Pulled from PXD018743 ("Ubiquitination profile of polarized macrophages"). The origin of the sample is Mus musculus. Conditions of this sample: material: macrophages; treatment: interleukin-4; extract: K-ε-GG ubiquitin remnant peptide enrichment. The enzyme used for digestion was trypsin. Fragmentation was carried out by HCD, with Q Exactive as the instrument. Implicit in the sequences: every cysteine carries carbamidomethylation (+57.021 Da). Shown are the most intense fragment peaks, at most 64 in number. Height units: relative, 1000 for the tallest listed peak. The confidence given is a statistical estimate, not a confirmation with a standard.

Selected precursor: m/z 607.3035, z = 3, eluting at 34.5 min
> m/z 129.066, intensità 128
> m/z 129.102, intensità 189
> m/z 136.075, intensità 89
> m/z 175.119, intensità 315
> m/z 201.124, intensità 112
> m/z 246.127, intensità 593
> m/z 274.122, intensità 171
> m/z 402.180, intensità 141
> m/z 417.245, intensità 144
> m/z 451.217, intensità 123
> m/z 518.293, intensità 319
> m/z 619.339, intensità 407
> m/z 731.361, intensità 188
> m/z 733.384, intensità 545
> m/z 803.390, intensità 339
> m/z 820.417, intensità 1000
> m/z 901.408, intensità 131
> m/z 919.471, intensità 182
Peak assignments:
ion	m/z
y1	175.12
y3	417.25
y4	518.29
y5	619.34
y6	733.38
y7	820.42
b2	274.12
b3	402.18
b7++	451.22
y7-NH3	803.39
a2	246.13
internal-GA	129.07
ID: CLQK(gg)GAEVSNTTLER [0.99]
Mods: a diglycine remnant of ubiquitin on K4
Molecular formula: C73H126N24O28S
Theoretical neutral mass: 1818.8894 Da
Mass error: -0.4 ppm
Bonds covered: 9 of 14
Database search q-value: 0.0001
Precursor neutral mass: 1818.889 Da